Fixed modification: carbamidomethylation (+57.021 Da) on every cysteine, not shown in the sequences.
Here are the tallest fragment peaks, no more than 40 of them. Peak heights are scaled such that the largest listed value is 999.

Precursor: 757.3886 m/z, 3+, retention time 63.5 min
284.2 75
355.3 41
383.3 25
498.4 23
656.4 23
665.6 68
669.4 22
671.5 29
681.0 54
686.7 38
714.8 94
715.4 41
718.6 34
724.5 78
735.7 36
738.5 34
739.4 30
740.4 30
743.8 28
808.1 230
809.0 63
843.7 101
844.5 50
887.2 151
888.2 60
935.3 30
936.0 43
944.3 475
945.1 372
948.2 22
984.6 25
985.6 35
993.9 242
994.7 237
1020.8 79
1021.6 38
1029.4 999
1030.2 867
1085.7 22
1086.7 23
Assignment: VLAVN(deam)SAWVNLQTAWCTHAK, fair, 75% / VLAVNSAWVNLQTAWCTHAK picked at isotope +1, speculative, 10% / VLAVNSAWVN(deam)LQTAWCTHAK, speculative, 5%
From protein: RESC1/2 CYTH-like domain-containing protein (Tb07.22O10.680, Q57XL7); Residues: 315-334; Protein's organism: Trypanosoma brucei
Annotation (top candidate):
284.2  b3+
355.3  y3+
383.3  b4+
498.4  b5+
656.4  b7+
665.6  y11++
714.8  y12++
808.1  y13++
843.7  y14++
887.2  y15++
944.3  y16++
993.9  y17++
1029.4  y18++

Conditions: The origin of the sample is Trypanosoma brucei brucei TREU927. Reduction (TCEP), alkylation (iodoacetamide), Lys-C and trypsin digestion, Sep-Pak tC18 cleanup; LC-MS/MS on LTQ Orbitrap Elite, 120,000 resolution MS1, ion trap fragmentation. Experimental condition: strain: TREU927; material: affinity-purified mitoribosomal small subunit assembly intermediate. Digestion of the proteins employed trypsin. The instrument used was LTQ Orbitrap Elite. Fragment masses are of low resolution, good to about 0.5 m/z.